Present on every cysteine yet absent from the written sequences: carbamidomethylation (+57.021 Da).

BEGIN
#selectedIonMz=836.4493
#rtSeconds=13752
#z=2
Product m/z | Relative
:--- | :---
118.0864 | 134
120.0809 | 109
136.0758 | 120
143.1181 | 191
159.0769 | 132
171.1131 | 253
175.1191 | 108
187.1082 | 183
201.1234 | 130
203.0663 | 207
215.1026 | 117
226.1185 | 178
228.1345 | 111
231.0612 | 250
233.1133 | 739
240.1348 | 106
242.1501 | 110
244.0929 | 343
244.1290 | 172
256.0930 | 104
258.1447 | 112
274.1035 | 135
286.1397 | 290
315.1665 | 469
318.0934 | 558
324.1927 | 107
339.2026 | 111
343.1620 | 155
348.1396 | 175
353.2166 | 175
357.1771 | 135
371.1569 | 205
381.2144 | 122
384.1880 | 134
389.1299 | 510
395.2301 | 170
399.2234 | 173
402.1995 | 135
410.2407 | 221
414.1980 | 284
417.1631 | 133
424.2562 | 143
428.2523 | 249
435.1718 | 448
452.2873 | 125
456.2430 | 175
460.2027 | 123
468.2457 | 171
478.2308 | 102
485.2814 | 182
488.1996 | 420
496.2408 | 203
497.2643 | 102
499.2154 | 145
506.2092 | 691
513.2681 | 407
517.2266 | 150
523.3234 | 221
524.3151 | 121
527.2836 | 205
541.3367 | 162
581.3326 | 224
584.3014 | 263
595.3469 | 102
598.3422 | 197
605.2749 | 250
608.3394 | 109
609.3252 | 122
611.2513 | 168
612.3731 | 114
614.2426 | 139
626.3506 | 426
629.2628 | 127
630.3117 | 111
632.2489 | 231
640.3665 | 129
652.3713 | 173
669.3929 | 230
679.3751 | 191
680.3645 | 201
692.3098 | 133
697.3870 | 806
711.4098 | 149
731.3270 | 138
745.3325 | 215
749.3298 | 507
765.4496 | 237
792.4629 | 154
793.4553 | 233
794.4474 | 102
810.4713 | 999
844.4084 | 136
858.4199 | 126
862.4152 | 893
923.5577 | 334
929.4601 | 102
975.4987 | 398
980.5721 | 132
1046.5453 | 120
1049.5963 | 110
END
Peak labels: 118.0864 is y(1); 143.1181 is a(2); 159.0769 is int(AS); 171.1131 is b(2); 187.1082 is int(SV); 203.0663 is int(SD); 215.1026 is y(2)-H2O; 226.1185 is int(GSV-H2O); 228.1345 is int(QV); 231.0612 is int(DD); 233.1133 is y(2); 244.0929 is int(DQ); 244.1290 is int(GSV); 256.0930 is int(ASD-H2O); 258.1447 is a(3); 274.1035 is int(ASD); 286.1397 is b(3); 315.1665 is int(GSVA); 318.0934 is int(SDD); 343.1620 is int(DQV); 348.1396 is y(3); 357.1771 is int(LDQ); 389.1299 is int(ASDD); 414.1980 is b(4); 417.1631 is y(4)-H2O; 435.1718 is y(4); 456.2430 is int(LDQV); 488.1996 is y(5)-H2O; 496.2408 is b(5)-NH3; 506.2092 is y(5); 513.2681 is b(5); 605.2749 is y(6); 608.3394 is b(6)-H2O; 609.3252 is b(6)-NH3; 626.3506 is b(6); 669.3929 is a(7); 679.3751 is b(7)-H2O; 680.3645 is b(7)-NH3; 692.3098 is y(7); 697.3870 is b(7); 731.3270 is y(8)-H2O; 749.3298 is y(8); 792.4629 is b(8)-H2O; 810.4713 is b(8); 844.4084 is y(9)-H2O; 862.4152 is y(9); 923.5577 is b(9); 975.4987 is y(10); 980.5721 is b(10); 1046.5453 is y(11); 1049.5963 is b(11)-H2O
Putative IDs:
* GLDQVLALLGSVASDDV [fairly high]
Modifications: none
Formula: C72H122N18O27
Calculated mass: 1670.8727 Da
Matched intensity: 66%
Cleavages seen: 15 of 16
Order not fixed by the main ion series: G1-L2

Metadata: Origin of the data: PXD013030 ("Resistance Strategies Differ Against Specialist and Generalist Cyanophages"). Experimental condition: organism: Synechococcus; treatment: cyanophage infection. Protease: trypsin. Acquired on Q Exactive with HCD.